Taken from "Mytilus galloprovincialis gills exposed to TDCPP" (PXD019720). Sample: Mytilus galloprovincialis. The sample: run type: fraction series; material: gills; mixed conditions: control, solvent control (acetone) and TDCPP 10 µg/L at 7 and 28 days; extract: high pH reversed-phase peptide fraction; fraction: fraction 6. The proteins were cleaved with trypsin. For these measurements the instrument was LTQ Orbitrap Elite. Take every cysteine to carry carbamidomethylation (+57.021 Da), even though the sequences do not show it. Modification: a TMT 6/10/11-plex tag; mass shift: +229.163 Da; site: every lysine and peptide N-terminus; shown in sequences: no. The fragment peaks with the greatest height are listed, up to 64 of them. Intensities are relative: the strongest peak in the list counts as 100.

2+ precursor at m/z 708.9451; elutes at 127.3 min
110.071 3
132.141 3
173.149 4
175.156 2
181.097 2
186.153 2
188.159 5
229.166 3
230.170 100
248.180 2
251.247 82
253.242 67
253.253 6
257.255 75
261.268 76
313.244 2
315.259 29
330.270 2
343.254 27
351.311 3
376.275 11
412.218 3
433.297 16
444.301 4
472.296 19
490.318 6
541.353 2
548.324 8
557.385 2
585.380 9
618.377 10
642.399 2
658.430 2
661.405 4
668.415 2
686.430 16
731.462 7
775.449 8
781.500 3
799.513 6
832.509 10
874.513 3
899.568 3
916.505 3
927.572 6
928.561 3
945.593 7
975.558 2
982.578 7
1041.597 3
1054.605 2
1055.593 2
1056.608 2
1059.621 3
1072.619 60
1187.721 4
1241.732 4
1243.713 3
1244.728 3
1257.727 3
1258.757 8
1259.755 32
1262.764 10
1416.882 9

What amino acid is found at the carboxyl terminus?
Lysine, written K.

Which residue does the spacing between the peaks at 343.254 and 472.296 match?
The interval measures 129.042 and matches glutamate (E), residue mass 129.043.

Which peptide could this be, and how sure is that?
LELTLQNK
Chance of being right: 99%
Also possible: n/a

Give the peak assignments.
230.170	cleaved tag
315.259	a1
343.254	b1
472.296	b2
686.430	b4
376.275	y1
832.509	y5
618.377	y3
1416.882	parent
585.380	b3
731.462	y4
945.593	y6
799.513	b5
490.318	y2
927.572	b6
444.301	a2
928.561	y6-17
781.500	b5-18
668.415	b4-18
557.385	a3
658.430	a4

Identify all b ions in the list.
b1, b2, b3, b4, b5 and b6.

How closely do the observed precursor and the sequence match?
The error is +0.2 ppm, given a calculated m/z of 708.9450.

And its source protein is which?
Tripartite motif-containing protein 2/3 (MGAL_10B011758, A0A8B6E6E7), residues 564 to 571.